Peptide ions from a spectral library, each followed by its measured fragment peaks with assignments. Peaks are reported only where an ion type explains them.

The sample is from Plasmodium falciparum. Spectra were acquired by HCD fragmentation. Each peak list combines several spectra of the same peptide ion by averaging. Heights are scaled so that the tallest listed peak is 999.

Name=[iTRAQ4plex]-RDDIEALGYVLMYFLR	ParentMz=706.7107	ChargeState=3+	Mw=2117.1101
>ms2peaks
136.076 [999] <imm Y>
842.460 [878] <y6>
729.375 [733] <y5>
507.771 [593] <b8^2>
422.718 [580] <b6^2>
1014.537 [531] <b8>
844.428 [456] <b6>
598.335 [436] <y4>
941.528 [400] <y7>
387.200 [386] <b5^2>
175.119 [282] <y1>
1177.598 [275] <b9>
266.137 [272] <b3^2>
773.391 [271] <b5>
589.305 [255] <b9^2>
1161.610 [249] <y9>
1149.606 [144] <a9>
435.271 [141] <y3>
531.266 [139] <b3>
479.261 [130] <b7^2>
957.517 [126] <b7>
418.245 [108] <y3-NH3>
END
Match confidence: near certain, 99%

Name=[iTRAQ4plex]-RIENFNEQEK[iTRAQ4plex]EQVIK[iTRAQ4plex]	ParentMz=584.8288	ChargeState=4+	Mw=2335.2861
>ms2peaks
291.215 [999] <y1>
580.823 [574] <precursor-NH3^4 iso1>
404.299 [478] <y2>
580.574 [440] <precursor-NH3^4>
580.325 [429] <precursor-H2O^4>
657.382 [322] <b4>
524.273 [287] <b7^2>
636.879 [256] <y8-NH3^2>
459.749 [224] <b6^2>
145.108 [206] <whole tag>
402.247 [192] <int EK[iTRAQ4plex]>
503.369 [168] <y3>
572.357 [163] <y7-H2O^2>
645.393 [162] <y8^2>
516.837 [158] <y6^2>
637.371 [138] <y8-NH3^2 iso1>
588.302 [135] <b8^2>
END
Match confidence: near certain, 99%

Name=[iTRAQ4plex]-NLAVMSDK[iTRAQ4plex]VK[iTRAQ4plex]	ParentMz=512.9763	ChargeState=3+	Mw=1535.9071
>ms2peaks
331.744 [999] <y3^2>
291.215 [646] <y1>
583.347 [518] <y8^2>
498.294 [419] <y6^2>
547.828 [362] <y7^2>
639.889 [344] <y9^2>
443.274 [331] <b3>
145.109 [274] <whole tag>
390.284 [268] <y2>
542.342 [268] <b4>
259.152 [227] <b1>
662.481 [222] <y3>
864.541 [220] <y5>
995.581 [214] <y6>
372.237 [164] <b2>
432.774 [155] <y5^2>
875.440 [151] <b7>
507.304 [132] <precursor-NH3^3>
574.326 [130] <b8^2>
506.973 [128] <precursor-H2O^3>
1094.649 [84] <y7>
777.508 [77] <y4>
END
Match confidence: near certain, 99%